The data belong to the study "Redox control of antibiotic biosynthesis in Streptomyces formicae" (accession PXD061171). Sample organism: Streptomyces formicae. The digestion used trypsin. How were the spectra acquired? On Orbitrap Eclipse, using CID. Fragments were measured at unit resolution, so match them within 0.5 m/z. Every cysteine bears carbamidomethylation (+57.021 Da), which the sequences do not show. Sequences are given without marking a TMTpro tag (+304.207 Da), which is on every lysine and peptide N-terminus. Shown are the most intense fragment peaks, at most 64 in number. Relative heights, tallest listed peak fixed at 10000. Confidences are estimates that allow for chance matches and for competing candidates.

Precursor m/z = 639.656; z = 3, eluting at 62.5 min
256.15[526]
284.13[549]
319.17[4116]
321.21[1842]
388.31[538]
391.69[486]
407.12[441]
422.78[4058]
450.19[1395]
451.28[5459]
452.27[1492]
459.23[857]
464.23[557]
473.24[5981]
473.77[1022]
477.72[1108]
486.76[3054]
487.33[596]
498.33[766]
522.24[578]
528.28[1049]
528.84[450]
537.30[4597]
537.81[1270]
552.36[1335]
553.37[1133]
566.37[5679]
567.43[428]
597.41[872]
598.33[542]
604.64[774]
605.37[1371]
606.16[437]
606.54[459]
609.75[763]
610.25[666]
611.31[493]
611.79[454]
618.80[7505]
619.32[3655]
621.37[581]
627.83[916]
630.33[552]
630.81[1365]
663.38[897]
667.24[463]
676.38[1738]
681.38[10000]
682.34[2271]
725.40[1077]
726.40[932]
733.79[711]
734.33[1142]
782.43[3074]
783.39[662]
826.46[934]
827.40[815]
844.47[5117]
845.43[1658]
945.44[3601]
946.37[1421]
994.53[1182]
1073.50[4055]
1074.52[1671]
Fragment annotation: 391.69: b5++; 422.78: y4++; 451.28: y1; 464.23: b6-H2O++; 473.24: b6++; 477.72: y5-H2O++; 486.76: y5++; 528.28: b7-H2O++; 537.30: b7++; 566.37: y2; 567.43: y2 M+1; 609.75: b8-H2O++; 618.80: b8++; 663.38: y3-H2O; 676.38: b9++; 681.38: y3; 682.34: y3 M+1; 725.40: b4; 782.43: b5; 783.39: b5 M+1; 826.46: y4-H2O; 844.47: y4; 845.43: y4 M+1; 945.44: b6; 946.37: b6 M+1; 1073.50: b7; 1074.52: b7 M+1
Possible peptides:
* FTGDGYQYDDK 0.99
Modifications: only the fixed ones; Elemental formula: C74[13C]14H127N15[15N]4O28; Monoisotopic mass: 1915.9449 Da; Backbone bonds with an ion: 7 of 10; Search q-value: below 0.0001; Species: Streptomyces formicae; Measured neutral mass: 1915.946 Da; Stretches of unproven order: F1-D4